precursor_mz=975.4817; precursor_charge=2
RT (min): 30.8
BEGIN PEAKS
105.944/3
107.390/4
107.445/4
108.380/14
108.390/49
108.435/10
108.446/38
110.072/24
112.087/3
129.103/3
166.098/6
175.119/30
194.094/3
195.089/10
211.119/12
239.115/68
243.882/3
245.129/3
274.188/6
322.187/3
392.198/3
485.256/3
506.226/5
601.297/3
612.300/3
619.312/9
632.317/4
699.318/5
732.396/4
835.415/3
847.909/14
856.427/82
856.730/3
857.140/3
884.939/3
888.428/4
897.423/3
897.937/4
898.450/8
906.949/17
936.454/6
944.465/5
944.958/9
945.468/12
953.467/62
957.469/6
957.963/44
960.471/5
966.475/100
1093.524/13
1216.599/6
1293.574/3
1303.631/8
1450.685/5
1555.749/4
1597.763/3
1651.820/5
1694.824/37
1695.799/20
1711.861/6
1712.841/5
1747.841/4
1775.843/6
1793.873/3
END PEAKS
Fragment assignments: 175.119 y1 +R, 322.187 y2 +F, 485.256 y3 +Y, 632.317 y4 +F, 1711.861 y13, 856.427 y13++, 906.949 y14++ +T, 239.115 b2 +HT, 1093.524 b9, 1775.843 b14, 888.428 b14++, 1216.599 y9-NH3, 1303.631 y10-NH3, 1450.685 y11-NH3, 1597.763 y12-NH3, 1694.824 y13-NH3, 847.909 y13-NH3++, 897.937 y14-H2O++, 612.300 b5-H2O, 699.318 b6-H2O, 211.119 a2, 1747.841 a14, 966.475 prec-H2O++, 245.129 internal PF, 392.198 internal PFF, 110.072 imm H, 112.087 imm R-NH3
Best candidate: HTPFFSGYRPQFYFR
Confidence: 0.99
Calculated mass: 1948.9373 Da
Matched intensity: 55%
Precursor neutral mass: 1948.949 Da
Order not fixed by the main ion series: P3-R9, P10-Q11

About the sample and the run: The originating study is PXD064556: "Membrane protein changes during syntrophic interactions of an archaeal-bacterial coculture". Organisms in this study: Nitratidesulfovibrio vulgaris str. Hildenborough and Methanococcus maripaludis S2. The study examines how membrane proteins change when the methanogenic archaeon Methanococcus maripaludis grows in syntrophic coculture with the bacterium Desulfovibrio vulgaris. Monocultures of each partner and cocultures were grown anaerobically in CCMA medium to stationary phase, in 5 biological replicates each, and analysed by label-free proteomics. Experimental condition: material: whole cells; medium: CCMA medium, anaerobic, 37 °C; time: stationary phase. The digesting enzyme was trypsin. Peptides were fragmented with HCD and the spectra were recorded on Orbitrap Exploris 480.